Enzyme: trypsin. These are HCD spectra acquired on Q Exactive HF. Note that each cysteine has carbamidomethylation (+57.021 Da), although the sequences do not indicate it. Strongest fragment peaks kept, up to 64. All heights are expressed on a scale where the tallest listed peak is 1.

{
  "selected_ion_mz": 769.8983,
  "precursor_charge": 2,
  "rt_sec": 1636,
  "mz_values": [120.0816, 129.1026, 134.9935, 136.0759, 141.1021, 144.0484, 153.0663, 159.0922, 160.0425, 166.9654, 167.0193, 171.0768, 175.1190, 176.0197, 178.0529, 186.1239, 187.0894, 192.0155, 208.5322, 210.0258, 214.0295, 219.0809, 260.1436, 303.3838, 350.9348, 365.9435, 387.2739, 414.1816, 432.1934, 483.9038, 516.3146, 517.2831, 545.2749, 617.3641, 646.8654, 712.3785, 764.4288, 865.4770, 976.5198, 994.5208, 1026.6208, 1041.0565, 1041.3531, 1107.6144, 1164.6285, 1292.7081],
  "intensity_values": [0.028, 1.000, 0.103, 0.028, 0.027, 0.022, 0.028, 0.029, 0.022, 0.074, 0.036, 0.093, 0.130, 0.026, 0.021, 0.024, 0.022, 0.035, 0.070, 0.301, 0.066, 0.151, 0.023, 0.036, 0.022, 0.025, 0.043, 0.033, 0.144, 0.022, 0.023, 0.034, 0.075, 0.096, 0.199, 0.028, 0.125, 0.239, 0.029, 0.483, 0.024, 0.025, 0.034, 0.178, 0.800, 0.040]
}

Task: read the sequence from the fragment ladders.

A neutral mass of 1537.782 Da follows from the precursor at m/z 769.8983 with charge 2+.

From a start of water plus a proton (19.018), the y ions read from the C-terminal end:
y1 175.1190: +156.1012 = R
y3 387.2739: +212.1549 = a gap that fits L/I + V (order open)
y4 516.3146: +129.0407 = E
y5 617.3641: +101.0495 = T
y6 764.4288: +147.0647 = F
y7 865.4770: +101.0482 = T
y8 994.5208: +129.0438 = E
y9 1107.6144: +113.0936 = L/I
y10 1164.6285: +57.0141 = G
y11 1292.7081: +128.0796 = K
Last y ion to MH+: 246.08 = a gap that fits D + M (order open)

Reading the b ions from the N-terminus, with a proton (1.007) as the start:
b(n) 432.1934: +431.1861 = unidentified residues
b(n) 545.2749: +113.0815 = L/I

Together the steps give <gap 246.08>KGLETFTE<gap 212.1549>R, with each open stretch written as its mass. Read L as L or I.

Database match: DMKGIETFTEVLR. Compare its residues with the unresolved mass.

DM accounts for the 246.08 gap (calc. 246.067).
VL accounts for the 212.1549 gap (calc. 212.152).
The whole peptide comes to 1537.781 Da, against 1537.782 measured.

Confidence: high, 99%
Peak annotations:
m/z 120.08: imm(F)
m/z 175.12: y(1)
m/z 186.12: int KG
m/z 219.08: a(2)
m/z 260.14: int MK
m/z 387.27: y(3)
m/z 414.18: b(4)-H2O
m/z 432.19: b(4)
m/z 516.31: y(4)
m/z 517.28: a(5)
m/z 545.27: b(5)
m/z 617.36: y(5)
m/z 646.87: y(11)²⁺
m/z 712.38: y(12)²⁺
m/z 764.43: y(6)
m/z 865.48: y(7)
m/z 976.52: y(8)-H2O
m/z 994.52: y(8)
m/z 1107.61: y(9)
m/z 1164.63: y(10)
m/z 1292.71: y(11)